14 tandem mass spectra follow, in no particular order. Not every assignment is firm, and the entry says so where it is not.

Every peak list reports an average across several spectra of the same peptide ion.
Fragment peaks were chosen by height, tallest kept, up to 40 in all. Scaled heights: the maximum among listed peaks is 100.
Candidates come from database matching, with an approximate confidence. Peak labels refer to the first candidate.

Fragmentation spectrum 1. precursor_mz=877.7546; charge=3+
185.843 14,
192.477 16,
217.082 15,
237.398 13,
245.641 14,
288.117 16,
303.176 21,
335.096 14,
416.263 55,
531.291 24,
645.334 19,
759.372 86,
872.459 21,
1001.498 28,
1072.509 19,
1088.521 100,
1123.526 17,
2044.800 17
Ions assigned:
ion	m/z
int SE	217.082
int TEG	288.117
y2	303.176
y3	416.263
y4	531.291
y5	645.334
y6	759.372
y7	872.459
y8	1001.498
b11	1072.509
y9	1088.521
Peptide call: N(+0.98)ANDGISVAQTTEGALSEINNN(+0.98)LQR (60%); alternatively NAN(+0.98)DGISVAQTTEGALSEINNN(+0.98)LQR (25%)
The site of the modification is ambiguous.
Source protein: Flagellin (fliC, P04949)
Protein positions: 67-91

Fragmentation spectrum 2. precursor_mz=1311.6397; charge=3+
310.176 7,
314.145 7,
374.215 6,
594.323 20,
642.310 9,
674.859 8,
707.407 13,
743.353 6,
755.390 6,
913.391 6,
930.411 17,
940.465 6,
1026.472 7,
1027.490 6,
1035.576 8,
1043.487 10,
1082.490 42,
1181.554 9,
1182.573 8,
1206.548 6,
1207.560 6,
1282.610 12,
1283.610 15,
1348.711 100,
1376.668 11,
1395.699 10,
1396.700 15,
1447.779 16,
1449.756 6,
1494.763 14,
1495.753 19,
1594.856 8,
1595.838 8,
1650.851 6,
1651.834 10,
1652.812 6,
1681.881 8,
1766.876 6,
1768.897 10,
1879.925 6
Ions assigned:
ion	m/z
y2	310.176
b3	314.145
y5	594.323
int PTDSQI	642.310
y12^2+	674.859
y6	707.407
b10-NH3	913.391
b10	930.411
b11-NH3	1026.472
b11-NH3 M+1	1027.490
y9	1035.576
b11	1043.487
b12	1206.548
b12 M+1	1207.560
y12	1348.711
b14	1376.668
y13	1447.779
y14	1594.856
y14 M+1	1595.838
y15	1681.881
y16	1768.897
Peptide call: NQAAAM(+15.99)GGNVIYGISSPSQ(+0.98)GMLSSFVPTDSQIIGQVYK (75%); alternatively NQAAAM(+15.99)GGN(+0.98)VIYGISSPSQGMLSSFVPTDSQIIGQVYK (10%)
The site of the modification is ambiguous.
Source protein: Uncharacterized protein YjeI (yjeI, P0AF70)
Protein positions: 77-114

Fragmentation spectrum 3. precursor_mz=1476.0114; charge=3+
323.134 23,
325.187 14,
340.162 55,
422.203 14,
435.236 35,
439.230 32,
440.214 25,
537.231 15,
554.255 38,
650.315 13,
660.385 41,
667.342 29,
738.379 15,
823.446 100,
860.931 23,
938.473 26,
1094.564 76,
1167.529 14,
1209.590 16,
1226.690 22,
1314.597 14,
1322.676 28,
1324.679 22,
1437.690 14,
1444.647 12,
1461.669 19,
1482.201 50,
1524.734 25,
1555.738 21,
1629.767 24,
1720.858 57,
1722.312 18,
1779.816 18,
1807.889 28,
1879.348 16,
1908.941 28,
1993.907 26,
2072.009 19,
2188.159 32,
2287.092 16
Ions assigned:
ion	m/z
b3-H2O	323.134
int PQV	325.187
b4-H2O	422.203
y3	435.236
b4	440.214
b5-H2O	537.231
b6-H2O	650.315
y5	660.385
y6	823.446
y15^2+	860.931
y7	938.473
y9	1094.564
y10	1209.590
y11	1322.676
y12	1437.690
y26^2+	1482.201
y13	1524.734
y27^2+	1555.738
y15	1720.858
y30^2+	1722.312
y31^2+	1779.816
y16	1807.889
y17	1908.941
y35^2+	1993.907
y18	2072.009
y20	2287.092
Peptide call: N(+0.98)PQVDIAEDN(+0.98)AFFPSEYSLSQYTSPVSDLDGVDYPKPYR (95%)
Bond coverage: 19 of 38
Source protein: Protein/nucleic acid deglycase 1 (hchA, P31658)
Protein positions: 8-46
Stretches of unproven order: N1-V4, D5-E8, N10-F12, P14-L19, S20-Q21, P25-V26, G31-V32, P35-K36, P37-R39

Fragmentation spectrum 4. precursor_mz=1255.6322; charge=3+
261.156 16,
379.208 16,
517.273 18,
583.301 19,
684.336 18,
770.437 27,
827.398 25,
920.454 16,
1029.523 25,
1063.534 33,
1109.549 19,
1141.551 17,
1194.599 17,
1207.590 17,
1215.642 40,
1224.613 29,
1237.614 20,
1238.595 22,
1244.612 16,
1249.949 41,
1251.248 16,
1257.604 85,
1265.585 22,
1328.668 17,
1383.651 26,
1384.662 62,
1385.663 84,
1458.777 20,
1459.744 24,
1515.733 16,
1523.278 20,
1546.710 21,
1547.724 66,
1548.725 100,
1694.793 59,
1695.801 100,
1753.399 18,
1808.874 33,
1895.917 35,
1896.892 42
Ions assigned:
ion	m/z
y2	261.156
y5	517.273
y7	827.398
y9	1063.534
b9	1109.549
prec-NH3^3+	1249.949
y11	1265.585
y23^2+	1328.668
y25^2+	1458.777
y13	1515.733
y29-NH3^2+	1695.801
y30-NH3^2+	1753.399
Peptide call: NKDEAYQFLNYLLRPDVVAHISDHVFYANANK (90%)
Bond coverage: 8 of 31
Source protein: Putrescine-binding periplasmic protein PotF (potF, P31133)
Protein positions: 288-319
Stretches of unproven order: N1-Q7, F8-L9, N10-A19, H20-I21, S22-D23, H24-V25, F26-Y27, A28-A30, N31-K32

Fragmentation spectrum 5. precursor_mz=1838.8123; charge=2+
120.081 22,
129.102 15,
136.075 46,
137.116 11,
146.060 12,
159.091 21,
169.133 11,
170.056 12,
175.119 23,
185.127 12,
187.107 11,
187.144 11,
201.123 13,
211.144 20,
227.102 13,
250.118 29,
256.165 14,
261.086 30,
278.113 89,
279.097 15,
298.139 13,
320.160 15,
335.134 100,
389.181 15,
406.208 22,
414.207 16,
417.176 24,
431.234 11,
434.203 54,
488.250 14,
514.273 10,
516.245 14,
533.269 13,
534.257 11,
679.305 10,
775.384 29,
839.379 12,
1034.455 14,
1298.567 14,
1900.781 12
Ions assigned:
ion	m/z
F immonium	120.081
Y immonium	136.075
W immonium	159.091
y1	175.119
int VT	201.123
int LP	211.144
int PE	227.102
a2	250.118
int GVV	256.165
b2-NH3	261.086
b2	278.113
int YD	279.097
int YGV	320.160
b3	335.134
a4	406.208
y3-NH3	414.207
b4-NH3	417.176
y3	431.234
b4	434.203
y4-CH4SO	514.273
b5-NH3	516.245
b5	533.269
b6-NH3	679.305
y6-CH4SO	775.384
y6	839.379
y9-CH4SO	1034.455
y11-CH4SO	1298.567
y17-CH4SO	1900.781
Peptide call: NYGVVYDVTSWTDVLPEFGGDTYGSDNFM(+15.99)QQR (60%)

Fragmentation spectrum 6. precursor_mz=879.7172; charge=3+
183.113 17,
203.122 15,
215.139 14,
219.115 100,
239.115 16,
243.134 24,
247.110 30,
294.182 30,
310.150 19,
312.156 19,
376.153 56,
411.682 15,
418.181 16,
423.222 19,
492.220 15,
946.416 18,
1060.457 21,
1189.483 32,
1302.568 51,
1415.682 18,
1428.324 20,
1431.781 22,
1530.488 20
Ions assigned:
ion	m/z
b2-CH4SO	183.113
int LE-CO	215.139
a2	219.115
int LE	243.134
b2	247.110
y2	294.182
b3-CH4SO	312.156
b3	376.153
y3	423.222
y8	1060.457
y9	1189.483
y10	1302.568
Peptide call: M(+15.99)VEMGKYDN(+0.98)HLLEDYTEEEFK (90%)
Bond coverage: 7 of 20
Source protein: Ribonucleoside-diphosphate reductase 1 subunit alpha (nrdA, P00452)
Protein positions: 109-129
Stretches of unproven order: M1-V2, M4-L11, D14-E18, F20-K21

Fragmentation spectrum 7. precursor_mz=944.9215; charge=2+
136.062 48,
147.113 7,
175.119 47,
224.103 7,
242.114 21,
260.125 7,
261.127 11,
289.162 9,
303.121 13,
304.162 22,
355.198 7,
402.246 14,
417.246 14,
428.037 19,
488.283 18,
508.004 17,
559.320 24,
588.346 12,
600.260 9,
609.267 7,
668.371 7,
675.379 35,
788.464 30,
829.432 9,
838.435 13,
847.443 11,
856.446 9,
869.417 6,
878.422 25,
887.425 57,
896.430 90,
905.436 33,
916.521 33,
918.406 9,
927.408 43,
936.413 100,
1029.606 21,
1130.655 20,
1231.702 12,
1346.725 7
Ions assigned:
ion	m/z
y1	175.119
y2	289.162
y3	402.246
y5	588.346
y6	675.379
y7	788.464
y8	916.521
prec-NH3^2+	936.413
y9	1029.606
y10	1130.655
y11	1231.702
y12	1346.725
Peptide call: MT(+79.97)N(+0.98)N(+0.98)DTTLQLSSVLNR (98%)
Bond coverage: 11 of 15
Source protein: Nitrogen regulatory protein (ptsN, P69829)
Protein positions: 1-16
Stretches of unproven order: M1-N4, S12-V13

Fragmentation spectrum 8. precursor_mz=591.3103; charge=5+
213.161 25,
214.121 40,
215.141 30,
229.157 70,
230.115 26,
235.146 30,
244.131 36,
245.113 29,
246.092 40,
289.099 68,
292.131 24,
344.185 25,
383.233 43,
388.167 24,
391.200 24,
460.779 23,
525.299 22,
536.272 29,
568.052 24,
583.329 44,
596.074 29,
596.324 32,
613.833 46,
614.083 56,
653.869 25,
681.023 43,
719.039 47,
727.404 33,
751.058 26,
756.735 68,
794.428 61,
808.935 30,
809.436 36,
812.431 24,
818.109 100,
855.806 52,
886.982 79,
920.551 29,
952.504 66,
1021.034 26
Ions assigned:
ion	m/z
int VI	213.161
y7^2+	460.779
y8^2+	525.299
y10^2+	653.869
y16^3+	681.023
y17^3+	719.039
y11^2+	727.404
y18^3+	756.735
y19^3+	794.428
y12^2+	808.935
y12^2+ M+1	809.436
y20^3+	818.109
y21^3+	855.806
y14^2+	886.982
y7	920.551
y16^2+	1021.034
Peptide call: (+42.01)-MN(+0.98)VIAILNHMGVYFKEEPIRELHR (95%)
Bond coverage: 12 of 23
Source protein: Inducible lysine decarboxylase (cadA, P0A9H3)
Protein positions: 1-24
Stretches of unproven order: M1-V3, H9-M10, G11-V12, K15-E16, P18-R24

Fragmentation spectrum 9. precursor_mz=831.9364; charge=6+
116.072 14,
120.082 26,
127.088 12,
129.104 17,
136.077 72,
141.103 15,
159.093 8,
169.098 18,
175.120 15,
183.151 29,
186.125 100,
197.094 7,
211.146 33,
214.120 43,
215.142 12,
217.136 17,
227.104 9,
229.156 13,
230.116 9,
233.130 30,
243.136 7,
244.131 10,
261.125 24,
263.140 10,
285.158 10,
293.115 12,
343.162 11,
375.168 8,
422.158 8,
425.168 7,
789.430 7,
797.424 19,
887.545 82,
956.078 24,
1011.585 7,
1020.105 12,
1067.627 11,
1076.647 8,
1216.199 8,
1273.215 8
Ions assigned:
ion	m/z
F immonium	120.082
Y immonium	136.077
y1	175.120
int PI-CO	183.151
a2	186.125
b2-NH3	197.094
int PI	211.146
b2	214.120
int EL-CO	215.142
int EP	227.104
int PY-CO	233.130
int EL	243.136
int DK	244.131
int PY	261.125
int YE	293.115
b3	343.162
int YEE	422.158
y16^2+	887.545
y17^2+	956.078
y18-NH3^2+	1011.585
y18^2+	1020.105
y10	1067.627
y19^2+	1076.647
y22^2+	1273.215
Peptide call: NVEPYEELGLAEDKFTHDQLIDFMLQHPILINRPIVVTPQGTR (60%)

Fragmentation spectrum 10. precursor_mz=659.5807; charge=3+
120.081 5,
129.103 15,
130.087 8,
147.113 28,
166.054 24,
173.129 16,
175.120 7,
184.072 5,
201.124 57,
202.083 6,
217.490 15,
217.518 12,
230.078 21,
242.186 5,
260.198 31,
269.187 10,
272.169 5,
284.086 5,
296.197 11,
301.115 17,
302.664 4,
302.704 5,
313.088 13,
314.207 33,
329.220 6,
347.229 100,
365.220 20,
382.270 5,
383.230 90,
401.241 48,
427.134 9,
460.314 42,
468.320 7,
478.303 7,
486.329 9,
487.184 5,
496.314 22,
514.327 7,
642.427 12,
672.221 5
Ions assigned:
ion	m/z
y1	166.054
a2	202.083
b2	230.078
b3-NH3	284.086
b3	301.115
y2	313.088
y4	427.134
b5	487.184
y7	672.221
Peptide call: NDAADLGAAGGM(+15.99)GGMGGMGGM(+15.99)M(+15.99) (40%); alternatively NDAADLGAAGGMGGM(+15.99)GGMGGM(+15.99)M(+15.99) (35%); alternatively NDAADLGAAGGMGGMGGM(+15.99)GGM(+15.99)M(+15.99) (10%)
The site of the modification is ambiguous.
Source protein: Chaperonin GroEL (groEL, P0A6F5)
Protein positions: 527-548

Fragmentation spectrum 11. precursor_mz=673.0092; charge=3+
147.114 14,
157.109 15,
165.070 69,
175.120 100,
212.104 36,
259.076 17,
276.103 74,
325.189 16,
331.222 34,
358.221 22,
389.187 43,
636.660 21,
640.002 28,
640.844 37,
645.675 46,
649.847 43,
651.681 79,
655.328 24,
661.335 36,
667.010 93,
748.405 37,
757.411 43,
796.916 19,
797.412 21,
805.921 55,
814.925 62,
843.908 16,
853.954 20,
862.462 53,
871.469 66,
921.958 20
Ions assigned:
ion	m/z
y1-H2O	157.109
y1	175.120
b2-CH4SO	212.104
b2-NH3	259.076
b2	276.103
b3-CH4SO	325.189
y2	331.222
y5^2+	358.221
b3	389.187
y10-H2O^2+	640.844
y10^2+	649.847
prec-CH4SO^3+	651.681
prec-H2O^3+	667.010
y12-H2O^2+	748.405
y12^2+	757.411
y13-H2O^2+	805.921
y13^2+	814.925
b14^2+	843.908
y14-H2O^2+	862.462
y14^2+	871.469
b15^2+	921.958
Peptide call: M(+15.99)QIDSKPEELDRLDRR (90%)
Bond coverage: 7 of 15
Source protein: Chaperone protein ClpB (clpB, P63284)
Protein positions: 403-418
Stretches of unproven order: M1-Q2, S5-K6, P7-D11, R12-D14

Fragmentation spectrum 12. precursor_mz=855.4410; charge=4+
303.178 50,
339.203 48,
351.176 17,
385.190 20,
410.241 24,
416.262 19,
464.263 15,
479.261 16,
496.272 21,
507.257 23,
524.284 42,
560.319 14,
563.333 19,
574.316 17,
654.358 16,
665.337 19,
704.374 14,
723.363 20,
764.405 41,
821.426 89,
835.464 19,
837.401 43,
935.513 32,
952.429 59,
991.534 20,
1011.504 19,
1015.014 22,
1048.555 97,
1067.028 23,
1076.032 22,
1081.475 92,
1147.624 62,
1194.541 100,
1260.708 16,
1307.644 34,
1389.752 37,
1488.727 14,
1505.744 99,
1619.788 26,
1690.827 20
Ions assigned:
ion	m/z
y3	303.178
int PLQ	339.203
b3	351.176
int PLQA	410.241
y4	416.262
b4	464.263
b11^2+	496.272
y5	563.333
b13^2+	574.316
b7	665.337
y6	723.363
b8	764.405
b9	821.426
y7	837.401
y8	952.429
b11	991.534
b12	1048.555
y9	1081.475
b13	1147.624
b14	1260.708
y11	1307.644
b15	1389.752
y13-NH3	1488.727
y13	1505.744
Peptide call: NVHLSGGVGIGGVLEPLQAN(+0.98)PTIIEDNC(+57.02)FIGAR (98%)
Bond coverage: 19 of 32
Source protein: 2,3,4,5-tetrahydropyridine-2,6-dicarboxylate N-succinyltransferase (dapD, P0A9D8)
Protein positions: 155-187
Stretches of unproven order: N1-H3, S5-G7, I10-G11, P16-N20, P21-T22, G31-R33

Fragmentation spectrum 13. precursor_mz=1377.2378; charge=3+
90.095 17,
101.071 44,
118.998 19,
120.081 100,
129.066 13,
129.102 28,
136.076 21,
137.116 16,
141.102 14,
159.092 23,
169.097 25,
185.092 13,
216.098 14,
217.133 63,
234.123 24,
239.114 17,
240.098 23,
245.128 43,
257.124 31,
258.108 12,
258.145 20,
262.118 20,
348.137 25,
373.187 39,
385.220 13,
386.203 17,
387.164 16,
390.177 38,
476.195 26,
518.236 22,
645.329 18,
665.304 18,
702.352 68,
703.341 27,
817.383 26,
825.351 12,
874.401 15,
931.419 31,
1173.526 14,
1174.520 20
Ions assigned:
ion	m/z
Q immonium	101.071
F immonium	120.081
y1-H2O	129.102
int SP	185.092
int QS	216.098
int PF-CO	217.133
a2	234.123
int QE-H2O	240.098
int PF	245.128
int QQ	257.124
int QE	258.108
y2-NH3	258.145
b2	262.118
int PFC	348.137
int PFQ	373.187
y3-H2O	385.220
y3-NH3	386.203
b3	390.177
int PFCQ	476.195
b4	518.236
y6	645.329
b5	665.304
y7	702.352
y8	817.383
y17^2+	825.351
y9	874.401
y10	931.419
y13	1173.526
y13 M+1	1174.520
Peptide call: NFQQFFGDDSPFCQEGSPFQSSPFCQ(+0.98)GGQGGN(+0.98)GGGQQQK (50%); alternatively NFQQFFGDDSPFCQEGSPFQSSPFCQGGQ(+0.98)GGN(+0.98)GGGQQQK (25%); alternatively NFQQFFGDDSPFCQEGSPFQ(+0.98)SSPFCQGGQGGN(+0.98)GGGQQQK (10%); alternatively NFQQFFGDDSPFCQ(+0.98)EGSPFQSSPFCQGGQGGN(+0.98)GGGQQQK (5%)
The site of the modification is ambiguous.
Source protein: Periplasmic serine endoprotease DegP (degP, P0C0V0)
Protein positions: 71-109

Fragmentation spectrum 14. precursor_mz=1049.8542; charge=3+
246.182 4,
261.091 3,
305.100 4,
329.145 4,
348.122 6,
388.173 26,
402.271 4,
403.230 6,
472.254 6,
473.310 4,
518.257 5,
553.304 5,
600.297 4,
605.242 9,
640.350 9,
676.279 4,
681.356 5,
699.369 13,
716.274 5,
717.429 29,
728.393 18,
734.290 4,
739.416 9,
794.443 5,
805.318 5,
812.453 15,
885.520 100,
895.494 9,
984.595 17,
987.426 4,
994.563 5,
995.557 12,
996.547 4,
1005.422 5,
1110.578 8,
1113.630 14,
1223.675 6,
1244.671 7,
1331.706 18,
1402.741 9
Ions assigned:
ion	m/z
y4	403.230
y5	518.257
y7	728.393
y10	995.557
y10 M+1	996.547
y11	1110.578
Peptide call: NGQYDNTIILFTSDN(+0.98)GAVIDGPLPLN(+0.98)GAQK (30%); alternatively N(+0.98)GQYDNTIILFTSDNGAVIDGPLPLN(+0.98)GAQK (20%); alternatively NGQYDN(+0.98)TIILFTSDNGAVIDGPLPLN(+0.98)GAQK (5%)
The site of the modification is ambiguous.

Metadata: Sample species: Escherichia coli. Tandem mass spectra were obtained by HCD.